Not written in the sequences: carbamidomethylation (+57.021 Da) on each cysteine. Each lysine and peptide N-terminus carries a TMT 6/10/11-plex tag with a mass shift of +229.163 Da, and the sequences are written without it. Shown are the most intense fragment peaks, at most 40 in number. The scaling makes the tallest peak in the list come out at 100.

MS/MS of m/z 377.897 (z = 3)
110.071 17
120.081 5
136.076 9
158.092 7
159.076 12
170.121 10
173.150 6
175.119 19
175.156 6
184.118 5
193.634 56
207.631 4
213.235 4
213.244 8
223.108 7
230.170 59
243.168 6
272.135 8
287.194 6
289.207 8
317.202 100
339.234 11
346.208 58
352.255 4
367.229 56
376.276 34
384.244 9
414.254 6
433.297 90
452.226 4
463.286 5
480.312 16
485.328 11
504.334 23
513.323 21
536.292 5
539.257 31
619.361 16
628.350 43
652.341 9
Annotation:
- intact tag, 230.170
- a1, 289.207
- b1, 317.202
- y1, 376.276
- b2, 414.254
- y2, 433.297
- a3, 485.328
- y3, 504.334
- b3, 513.323
- y4, 619.361
- b4, 628.350
Peptide: SPVDAGK
ID confidence: high, 99%
Not ruled out: nothing close
PTMs: only the fixed ones; Molecular formula: C44[13C]8H88N10[15N]2O15; Calculated mass: 1130.6701 Da; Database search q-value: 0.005; Protein match: Carboxymethylenebutenolidase homolog (CMBL, Q96DG6); Measured neutral mass: 1130.669 Da; Order taken from the database: none

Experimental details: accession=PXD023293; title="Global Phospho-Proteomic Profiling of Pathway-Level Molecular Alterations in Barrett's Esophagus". The origin of the sample is Homo sapiens. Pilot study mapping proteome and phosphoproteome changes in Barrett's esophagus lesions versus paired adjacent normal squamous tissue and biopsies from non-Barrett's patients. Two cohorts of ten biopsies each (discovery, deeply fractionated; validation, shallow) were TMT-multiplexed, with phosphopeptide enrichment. Sample conditions: material: esophageal biopsy; multiplexed: Barrett's esophagus, paired adjacent normal and non-Barrett's control biopsies. The sample was digested using trypsin. What were the spectra measured on? Q Exactive HF-X. Fragment peaks have been charge-reduced to 1+ wherever their charge could be determined.